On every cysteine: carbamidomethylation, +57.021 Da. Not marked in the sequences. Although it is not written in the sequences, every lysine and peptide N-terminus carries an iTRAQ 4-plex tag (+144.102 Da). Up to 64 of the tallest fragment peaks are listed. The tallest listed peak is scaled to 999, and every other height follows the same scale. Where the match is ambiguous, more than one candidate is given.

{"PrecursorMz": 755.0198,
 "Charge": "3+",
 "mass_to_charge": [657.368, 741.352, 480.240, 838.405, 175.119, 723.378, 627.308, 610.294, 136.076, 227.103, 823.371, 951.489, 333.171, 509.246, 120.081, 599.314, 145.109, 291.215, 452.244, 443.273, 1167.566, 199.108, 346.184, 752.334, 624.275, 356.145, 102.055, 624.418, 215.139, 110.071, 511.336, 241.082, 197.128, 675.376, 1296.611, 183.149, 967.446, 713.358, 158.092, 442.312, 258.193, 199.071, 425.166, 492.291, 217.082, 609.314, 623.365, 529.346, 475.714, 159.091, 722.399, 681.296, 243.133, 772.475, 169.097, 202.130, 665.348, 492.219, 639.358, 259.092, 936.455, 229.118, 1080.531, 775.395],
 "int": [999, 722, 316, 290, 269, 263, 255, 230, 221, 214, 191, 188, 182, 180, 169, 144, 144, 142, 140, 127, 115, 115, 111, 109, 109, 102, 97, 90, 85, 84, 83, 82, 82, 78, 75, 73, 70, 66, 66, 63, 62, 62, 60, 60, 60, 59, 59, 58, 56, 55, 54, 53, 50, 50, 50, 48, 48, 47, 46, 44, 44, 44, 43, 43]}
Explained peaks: {"175.12": "y1 +R", "346.18": "y3 +GN", "509.25": "y4 +Y", "610.29": "y5 +T", "723.38": "y6 +L", "951.49": "y8 +LD", "1080.53": "y9 +E", "1167.57": "y10 +S", "1296.61": "y11 +E", "202.13": "b1 +G", "333.17": "b2 +M", "480.24": "b3 +F", "627.31": "b4 +F", "741.35": "b5 +N", "838.41": "b6 +P", "967.45": "b7 +E", "158.09": "y1-NH3", "492.22": "y4-NH3", "452.24": "a3", "599.31": "a4", "713.36": "a5", "197.13": "internal-LT-H2O", "199.07": "internal-ES-H2O", "199.11": "internal-PE-CO", "215.14": "internal-LT", "217.08": "internal-ES", "227.10": "internal-PE", "229.12": "internal-LD", "241.08": "internal-EE-H2O", "243.13": "internal-EL", "259.09": "internal-EE", "356.15": "internal-PEE", "102.06": "imm. E", "120.08": "imm. F", "136.08": "imm. Y", "145.11": "intact tag"}
Possible identities:
- GMFFNPEESELDLTYGNR - very high, 99%
Monoisotopic mass: 2262.0385 Da; Intensity explained: 64%; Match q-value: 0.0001; Protein's organism: Mus musculus; Measured neutral mass: 2262.038 Da

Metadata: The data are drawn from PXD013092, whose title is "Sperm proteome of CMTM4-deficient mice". The sample originates from Mus musculus. Experimental condition: material: sperm; itraq mix: Cmtm4 knockout and wild type. The digest was prepared with trypsin. Instrument = Q Exactive.